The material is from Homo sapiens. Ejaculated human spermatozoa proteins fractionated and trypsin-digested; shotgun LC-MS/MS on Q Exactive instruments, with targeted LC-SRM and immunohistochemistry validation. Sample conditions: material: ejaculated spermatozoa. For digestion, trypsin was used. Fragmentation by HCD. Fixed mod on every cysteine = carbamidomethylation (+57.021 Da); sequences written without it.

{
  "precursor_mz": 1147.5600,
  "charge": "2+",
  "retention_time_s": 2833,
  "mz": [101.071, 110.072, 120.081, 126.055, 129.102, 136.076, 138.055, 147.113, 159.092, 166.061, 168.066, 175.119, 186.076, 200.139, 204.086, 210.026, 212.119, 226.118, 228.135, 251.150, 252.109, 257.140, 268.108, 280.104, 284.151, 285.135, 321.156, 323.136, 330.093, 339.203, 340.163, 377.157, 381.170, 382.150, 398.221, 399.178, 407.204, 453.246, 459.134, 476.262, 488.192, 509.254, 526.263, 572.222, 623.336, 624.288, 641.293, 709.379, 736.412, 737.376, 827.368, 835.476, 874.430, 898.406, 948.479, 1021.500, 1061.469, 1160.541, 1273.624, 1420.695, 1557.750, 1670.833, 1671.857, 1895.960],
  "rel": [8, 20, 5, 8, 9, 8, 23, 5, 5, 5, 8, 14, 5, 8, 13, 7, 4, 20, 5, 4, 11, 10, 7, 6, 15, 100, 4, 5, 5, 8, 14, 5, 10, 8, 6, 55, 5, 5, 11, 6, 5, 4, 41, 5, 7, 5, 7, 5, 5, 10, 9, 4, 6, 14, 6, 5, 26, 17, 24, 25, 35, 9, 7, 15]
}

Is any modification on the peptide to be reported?
No, none to report.

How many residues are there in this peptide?
18 residues long.

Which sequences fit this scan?
FHNPQIHFLVYAWDSTYR, almost certain, 99%

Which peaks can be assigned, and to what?
b2 285.135
b3 399.178
y4 526.263
y12 1557.750
y8 1061.469
y11 1420.695
y10 1273.624
imm. H 110.072
int(PQ) 226.118
y9 1160.541
y15 1895.960
int(NPQ) 340.163
y7 898.406
y1 175.119
int(HN) 252.109
b6 737.376
a2 257.140
b3-H2O 381.170
y6 827.368
y13 1670.833
b3-NH3 382.150
imm. Q 101.071
int(PQI) 339.203
imm. Y 136.076
y5 641.293
y15 2+ 948.479
int(PQIH) 476.262
b7 874.430
int(IHF) 398.221
imm. F 120.081
b8 1021.500
b5 624.288
int(NPQI) 453.246
imm. W 159.092
int(PQIHFL) 736.412
a6 709.379
int(IH) 251.150
y2-NH3 321.156

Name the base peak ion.
That's b2 at m/z 285.135, in other words the first 2 residues (FH), charge 1+.

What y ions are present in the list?
y1, y4, y5, y6, y7, y8, y9, y10, y11, y12, y13 and y15.

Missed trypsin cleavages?
It has none.